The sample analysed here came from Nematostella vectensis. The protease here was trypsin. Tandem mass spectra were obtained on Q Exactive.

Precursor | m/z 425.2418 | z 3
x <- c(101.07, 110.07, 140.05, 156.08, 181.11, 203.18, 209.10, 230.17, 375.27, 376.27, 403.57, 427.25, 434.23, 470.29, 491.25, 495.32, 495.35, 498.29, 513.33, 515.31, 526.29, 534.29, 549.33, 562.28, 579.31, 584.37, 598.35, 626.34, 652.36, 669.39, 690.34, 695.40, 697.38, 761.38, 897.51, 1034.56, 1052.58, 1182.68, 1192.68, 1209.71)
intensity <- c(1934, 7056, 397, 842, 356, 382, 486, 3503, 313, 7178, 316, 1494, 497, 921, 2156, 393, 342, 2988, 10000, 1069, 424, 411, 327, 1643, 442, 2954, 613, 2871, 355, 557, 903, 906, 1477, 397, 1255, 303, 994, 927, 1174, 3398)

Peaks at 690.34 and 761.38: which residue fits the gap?
Observed difference: 71.04. Matching residue: alanine (A). Residue mass: 71.04.

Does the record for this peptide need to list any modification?
Affirmative: a TMT 6/10/11-plex tag on the N-terminus, oxidation on M1 and a TMT 6/10/11-plex tag on K8.

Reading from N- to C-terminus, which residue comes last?
Residue: lysine (K).

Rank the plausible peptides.
1. [+229.1629]-M[+15.9949]GGAQAHK[+229.1629] (prob. 99%)

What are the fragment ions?
376.27 is y1, 513.33 is y2, 584.37 is y3, 897.51 is y7, 434.23 is b2, 491.25 is b3, 562.28 is b4, 690.34 is b5, 761.38 is b6, 495.32 is y2-H2O, 695.40 is y4-NH3, 427.25 is b3-CH4SO, 498.29 is b4-CH4SO, 626.34 is b5-CH4SO, 697.38 is b6-CH4SO, 534.29 is a4, 181.11 is internal-AH-CO, 209.10 is internal-AH, 101.07 is imm Q, 110.07 is imm H, 230.17 is intact tag

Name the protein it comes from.
Coiled-coil domain-containing protein 93 (NEMVEDRAFT_v1g90329, A7RQW5), residues 294 to 301.

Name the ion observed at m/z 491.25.
The ion at m/z 491.25 is b3, corresponding to the first 3 residues (MGG), charge 1+.

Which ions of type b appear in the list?
b2, b3, b4, b5 and b6.